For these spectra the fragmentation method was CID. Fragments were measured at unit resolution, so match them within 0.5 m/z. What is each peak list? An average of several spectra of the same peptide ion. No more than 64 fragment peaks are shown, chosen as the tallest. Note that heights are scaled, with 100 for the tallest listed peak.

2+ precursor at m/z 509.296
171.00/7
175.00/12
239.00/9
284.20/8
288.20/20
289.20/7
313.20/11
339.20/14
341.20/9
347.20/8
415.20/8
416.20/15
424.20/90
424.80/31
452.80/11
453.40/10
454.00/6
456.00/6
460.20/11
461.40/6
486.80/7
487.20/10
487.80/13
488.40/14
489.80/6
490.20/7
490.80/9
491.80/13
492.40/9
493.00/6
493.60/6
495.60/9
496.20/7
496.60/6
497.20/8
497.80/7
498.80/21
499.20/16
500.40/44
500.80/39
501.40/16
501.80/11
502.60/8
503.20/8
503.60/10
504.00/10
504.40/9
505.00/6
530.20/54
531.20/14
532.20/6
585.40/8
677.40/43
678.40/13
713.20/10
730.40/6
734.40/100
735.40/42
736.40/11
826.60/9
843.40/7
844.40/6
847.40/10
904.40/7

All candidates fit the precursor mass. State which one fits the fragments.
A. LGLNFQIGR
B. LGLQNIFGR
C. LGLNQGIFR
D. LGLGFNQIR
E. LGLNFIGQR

D. Matched b and y ions per candidate: 9 for A, 10 for B, 10 for C, 17 for D and 9 for E.

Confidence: 99%
Fragment annotation:
171.00 b2
175.00 y1
284.20 b3
288.20 y2
339.20 y5++
341.20 b4
416.20 y3
424.20 y7++
452.80 y8++
488.40 b5
500.40 precursor-H2O++
530.20 y4
531.20 y4 isotope
585.40 b6-NH3
677.40 y5
678.40 y5 isotope
730.40 b7
734.40 y6
735.40 y6 isotope
843.40 b8
847.40 y7
904.40 y8